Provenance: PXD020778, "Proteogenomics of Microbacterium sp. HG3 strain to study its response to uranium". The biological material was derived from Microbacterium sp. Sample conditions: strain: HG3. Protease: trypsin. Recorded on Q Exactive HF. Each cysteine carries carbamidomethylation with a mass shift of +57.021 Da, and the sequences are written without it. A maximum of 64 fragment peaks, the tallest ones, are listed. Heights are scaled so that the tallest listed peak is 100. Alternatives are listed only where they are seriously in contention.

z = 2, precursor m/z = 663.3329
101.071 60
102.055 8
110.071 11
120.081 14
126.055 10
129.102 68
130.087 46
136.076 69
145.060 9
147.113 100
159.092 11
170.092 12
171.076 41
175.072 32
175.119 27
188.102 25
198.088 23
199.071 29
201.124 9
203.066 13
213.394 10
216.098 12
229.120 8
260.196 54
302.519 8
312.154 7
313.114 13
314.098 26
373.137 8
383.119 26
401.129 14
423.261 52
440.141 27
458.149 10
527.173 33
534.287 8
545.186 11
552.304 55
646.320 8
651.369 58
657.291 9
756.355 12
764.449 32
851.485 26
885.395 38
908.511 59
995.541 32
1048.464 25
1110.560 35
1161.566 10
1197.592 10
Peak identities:
a1: 101.071
immonium E: 102.055
y1-H2O: 129.102
y1-NH3: 130.087
immonium Y: 136.076
internal-SG: 145.060
y1: 147.113
internal-SD-CO: 175.072
a2: 188.102
b2-H2O: 198.088
b2-NH3: 199.071
internal-SL: 201.124
internal-SD: 203.066
b2: 216.098
internal-VE: 229.120
y2: 260.196
b3-H2O: 313.114
b3-NH3: 314.098
b4-NH3: 401.129
y3: 423.261
b5-NH3: 458.149
y4-H2O: 534.287
b6-NH3: 545.186
y4: 552.304
y5: 651.369
b7-H2O: 657.291
b8-H2O: 756.355
y6: 764.449
y7: 851.485
b9-H2O: 885.395
y8: 908.511
y9: 995.541
b10-H2O: 1048.464
y10: 1110.560
y11: 1197.592
Possible sequences:
1) QSDSGSLVEYLK | very strong
Modified residues: none; Calculated monoisotopic mass: 1324.6511 Da; Matched intensity: 81%; Cleavages seen: 11 of 11; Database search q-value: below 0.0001; Neutral mass: 1324.651 Da